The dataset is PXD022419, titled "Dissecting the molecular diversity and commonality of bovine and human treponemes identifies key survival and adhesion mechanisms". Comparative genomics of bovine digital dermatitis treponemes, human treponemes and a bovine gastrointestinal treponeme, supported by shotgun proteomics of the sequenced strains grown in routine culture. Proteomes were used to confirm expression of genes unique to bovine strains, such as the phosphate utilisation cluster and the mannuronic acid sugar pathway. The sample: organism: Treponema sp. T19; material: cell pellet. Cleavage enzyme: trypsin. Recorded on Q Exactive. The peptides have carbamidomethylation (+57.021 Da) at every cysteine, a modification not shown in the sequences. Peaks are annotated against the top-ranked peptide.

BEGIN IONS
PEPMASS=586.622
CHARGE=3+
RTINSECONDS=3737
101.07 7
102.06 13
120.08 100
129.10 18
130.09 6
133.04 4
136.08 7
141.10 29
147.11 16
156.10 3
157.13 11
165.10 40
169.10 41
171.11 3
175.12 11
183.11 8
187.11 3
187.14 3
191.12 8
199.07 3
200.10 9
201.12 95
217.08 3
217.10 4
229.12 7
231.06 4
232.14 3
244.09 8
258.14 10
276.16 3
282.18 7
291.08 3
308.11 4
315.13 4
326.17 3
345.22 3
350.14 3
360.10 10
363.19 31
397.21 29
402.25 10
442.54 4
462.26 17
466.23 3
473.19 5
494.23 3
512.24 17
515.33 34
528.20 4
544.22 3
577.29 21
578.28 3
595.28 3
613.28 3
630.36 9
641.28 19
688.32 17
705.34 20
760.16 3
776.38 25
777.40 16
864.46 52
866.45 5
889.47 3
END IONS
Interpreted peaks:
- y1, 147.11
- y2, 276.16
- y3, 363.19
- y4, 462.26
- y5, 577.29
- y6, 705.34
- y7, 776.38
- y8, 889.47
- b2, 229.12
- b3, 326.17
- b4, 397.21
- y1-18, 129.10
- y1-17, 130.09
- y2-18, 258.14
- y6-17, 688.32
- a2, 201.12
- internal LPA, 282.18
- internal AQD, 315.13
- internal DDE, 360.10
- internal IDDE, 473.19
- internal PAIDD, 512.24
- internal PAIDDE, 641.28
- immonium Q, 101.07
- immonium E, 102.06
Sequences that fit:
1. DLPAIDDELAQDVSEK - 99%
PTMs: none; Explained intensity: 46%; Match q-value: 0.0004; Source protein: Trigger factor (tig, A0AA87TGH7); Position in protein: 254-269; Measured neutral mass: 1756.844 Da
Likely interfering peptide: FCSFDIGLGR [z=2] - y1 175.12, y2 232.14, b2 308.11, y3 345.22, y4 402.25, y5 515.33, y6 630.36, y8 864.46